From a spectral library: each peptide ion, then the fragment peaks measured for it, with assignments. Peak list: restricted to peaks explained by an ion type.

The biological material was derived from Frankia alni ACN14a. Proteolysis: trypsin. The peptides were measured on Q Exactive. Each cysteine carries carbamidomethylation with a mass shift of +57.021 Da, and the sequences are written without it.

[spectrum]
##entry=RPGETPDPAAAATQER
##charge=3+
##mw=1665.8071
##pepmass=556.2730
115.087/67 = internal-AA-CO
141.102/96 = internal-PA-CO
143.082/52 = internal-AA
169.097/129 = internal-PA
175.119/277 = y1
213.087/144 = internal-PD
240.135/66 = internal-PAA
304.161/42 = y2
377.179/83 = b7^2
425.706/365 = b8^2
432.224/111 = y3
440.225/69 = b4
457.738/74 = y9^2
461.225/173 = b9^2
496.743/167 = b10^2
532.264/49 = b11^2
533.269/291 = y4
541.274/186 = b5
586.294/50 = y5-H2O
604.305/429 = y5
675.342/448 = y6
728.367/39 = y7-H2O
735.346/63 = b7-H2O
746.377/555 = y7
753.353/1000 = b7
817.417/150 = y8
893.452/58 = a9
914.471/91 = y9
921.441/166 = b9
992.485/55 = b10
Match probability: 0.90

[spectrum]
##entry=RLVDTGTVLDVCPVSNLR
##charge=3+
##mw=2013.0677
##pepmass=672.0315
175.119/439 = y1
343.202/90 = y6^2
412.737/132 = b8-H2O^2
489.278/130 = y4
588.353/96 = y5
685.404/1000 = y6
725.394/239 = b7-H2O
743.403/327 = b7
814.482/142 = a8
842.473/366 = b8
944.501/170 = y8
955.560/98 = b9
1059.529/208 = y9
1070.585/675 = b10
1169.661/146 = b11
Match probability: 0.99

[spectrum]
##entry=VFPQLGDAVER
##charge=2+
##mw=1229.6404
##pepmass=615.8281
86.097/222 = imm L/I
101.071/52 = imm Q
120.081/401 = imm F
143.118/53 = internal-LG-CO
171.113/31 = internal-LG
175.119/271 = y1
198.123/186 = internal-PQ-CO
219.149/562 = a2
226.119/933 = internal-PQ
247.144/174 = b2
304.162/65 = y2
339.203/197 = internal-PQL
435.228/152 = y8-H2O^2
444.232/30 = y8^2
474.268/312 = y4
484.246/296 = y9-NH3^2
492.759/957 = y9^2
511.252/40 = internal-PQLGD
589.299/62 = y5
646.315/649 = y6
759.400/1000 = y7
869.444/29 = y8-H2O
870.432/156 = y8-NH3
887.458/273 = y8
984.511/701 = y9
Match probability: 0.99

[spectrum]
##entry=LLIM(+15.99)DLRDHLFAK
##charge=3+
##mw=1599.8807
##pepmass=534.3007
120.081/164 = imm F
129.102/281 = y1-H2O
130.087/121 = y1-NH3
147.113/211 = y1
199.181/1000 = a2
200.140/64 = y2-H2O
201.123/57 = y2-NH3
218.150/309 = y2
227.176/303 = b2
365.218/250 = y3
376.154/59 = internal-IM(+15.99)D
478.304/62 = y4
485.254/41 = b8-NH3^2
500.291/293 = y8^2
557.805/60 = y9^2
562.301/92 = b9^2
599.324/140 = y10-CH4SO^2
631.323/206 = y10^2
655.865/488 = y11-CH4SO^2
678.856/43 = y11-H2O^2
679.353/59 = y11-NH3^2
687.864/417 = y11^2
712.407/256 = y12-CH4SO^2
744.406/194 = y12^2
969.507/50 = b8-NH3
Match probability: 0.99